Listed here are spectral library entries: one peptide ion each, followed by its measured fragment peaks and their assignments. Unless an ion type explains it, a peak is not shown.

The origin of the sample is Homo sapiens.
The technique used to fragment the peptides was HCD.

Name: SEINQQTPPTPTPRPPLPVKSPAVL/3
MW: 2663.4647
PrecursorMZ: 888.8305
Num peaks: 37
101.071 3 Imm-Q
189.087 5 a2
217.082 14 b2
231.171 3 y2
268.165 6 PAV internal
296.161 3 TPP internal
330.165 6 b3
355.199 3 SPAV internal
356.193 3 INQ internal
371.166 4 NQQ internal
399.261 9 y4
444.208 5 b4
472.213 3 NQQT internal
486.285 6 y5
494.260 2 PPTPT internal
555.245 4 b5-NH3
572.268 8 b5
614.389 2 y6
683.296 5 b6-NH3
685.931 4 y13 2+
700.323 6 b6
783.369 4 b7-H2O
784.343 8 b7-NH3
784.983 11 y15 2+
801.370 10 b7
810.505 2 y8
883.158 3 prec-NH3 3+
884.022 5 y17 2+
923.547 3 y18-H2O 2+
924.053 4 y18-NH3 2+
932.557 100 y18 2+
983.082 16 y19 2+
1038.601 5 y20-NH3 2+
1047.114 5 y20 2+
1102.629 3 y21-NH3 2+
1168.158 2 y22 2+
1568.943 4 y15
Assignment confidence: 99%

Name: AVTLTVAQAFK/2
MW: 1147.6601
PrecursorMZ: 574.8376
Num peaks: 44
120.081 7 Imm-F
129.102 12 y1-H2O
130.086 10 y1-NH3
143.118 100 a2
147.113 14 y1
171.113 48 b2
173.129 8 VT-CO internal
183.113 5 VT-H2O internal
187.144 65 TL-CO internal
197.128 5 TL-H2O internal
200.103 9 AQ internal
201.123 16 VT internal
215.139 20 TL internal
254.150 54 b3-H2O
271.140 13 AQA internal
272.160 42 b3
276.171 4 y2-H2O
294.181 18 y2
298.176 13 TLT-H2O internal
299.173 5 VAQ internal
316.187 6 TLT internal
347.171 4 QAF internal
357.249 2 a4
365.219 22 y3
367.234 11 b4-H2O
370.207 6 VAQA internal
385.242 3 b4
418.208 4 AQAF internal
430.255 3 y8-H2O 2+
468.281 9 b5-H2O
475.266 6 y4-H2O
476.250 12 y4-NH3
480.778 8 y9-H2O 2+
486.288 2 b5
493.277 12 y4
547.292 2 y5-NH3
564.314 54 y5
663.382 41 y6
746.420 3 y7-H2O
764.430 99 y7
859.506 3 y8-H2O
877.514 19 y8
960.554 5 y9-H2O
978.563 33 y9
Assignment confidence: 99%